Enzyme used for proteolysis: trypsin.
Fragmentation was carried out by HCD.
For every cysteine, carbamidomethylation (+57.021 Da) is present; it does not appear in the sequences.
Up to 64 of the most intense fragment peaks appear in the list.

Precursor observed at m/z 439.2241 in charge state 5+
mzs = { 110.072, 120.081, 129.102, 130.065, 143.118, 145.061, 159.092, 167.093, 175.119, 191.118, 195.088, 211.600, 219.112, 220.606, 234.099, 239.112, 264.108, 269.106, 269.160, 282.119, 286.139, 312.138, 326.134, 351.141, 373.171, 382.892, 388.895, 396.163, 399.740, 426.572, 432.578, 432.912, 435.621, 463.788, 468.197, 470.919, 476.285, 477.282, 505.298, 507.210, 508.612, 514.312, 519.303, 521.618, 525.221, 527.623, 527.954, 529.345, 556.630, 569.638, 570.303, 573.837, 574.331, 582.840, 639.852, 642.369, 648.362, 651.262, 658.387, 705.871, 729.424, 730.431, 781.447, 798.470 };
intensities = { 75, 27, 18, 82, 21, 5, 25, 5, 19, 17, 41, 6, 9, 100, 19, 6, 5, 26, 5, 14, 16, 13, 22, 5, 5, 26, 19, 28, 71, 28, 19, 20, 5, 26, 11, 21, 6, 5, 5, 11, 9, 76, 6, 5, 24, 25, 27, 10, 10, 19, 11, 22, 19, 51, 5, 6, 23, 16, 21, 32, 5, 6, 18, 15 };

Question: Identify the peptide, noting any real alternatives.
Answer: HGSWGSGLDMHTKPWIRAR
Conf.: 99%

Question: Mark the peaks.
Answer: 110.072 = Imm-H; 145.061 = GS internal; 159.092 = Imm-W; 167.093 = a(2); 175.119 = y(1); 195.088 = b(2); 239.112 = HT internal; 264.108 = b(3)-18; 269.106 = MH internal; 282.119 = b(3); 286.139 = GLD internal; 326.134 = b(7)-18(2+); 373.171 = SGLD internal; 388.895 = y(9)(3+); 399.740 = y(6)(2+); 432.578 = y(10)(3+); 432.912 = y(10)(3+) 13C; 435.621 = precursor-18(5+); 463.788 = y(7)(2+); 468.197 = b(4); 470.919 = y(11)(3+); 507.210 = b(5)-18; 508.612 = y(12)(3+); 514.312 = y(8)(2+); 525.221 = b(5); 527.623 = y(13)(3+); 527.954 = y(13)(3+) 13C; 556.630 = y(14)(3+); 573.837 = y(9)-18(2+); 574.331 = y(9)-17(2+); 582.840 = y(9)(2+); 639.852 = y(10)-17(2+); 648.362 = y(10)(2+); 651.262 = b(7)-18; 705.871 = y(11)(2+); 781.447 = y(6)-17; 798.470 = y(6)

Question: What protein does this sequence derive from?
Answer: S-methylmethionine--homocysteine S-methyltransferase BHMT2 (BHMT2, Q9H2M3), residues 319 to 337.

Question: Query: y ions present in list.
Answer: y1, y6, y7, y8, y9, y10, y11, y12, y13 and y14.

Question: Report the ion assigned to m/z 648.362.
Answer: Ion y(10)(2+) is the peak at m/z 648.362: the last 10 residues (MHTKPWIRAR), charge 2+.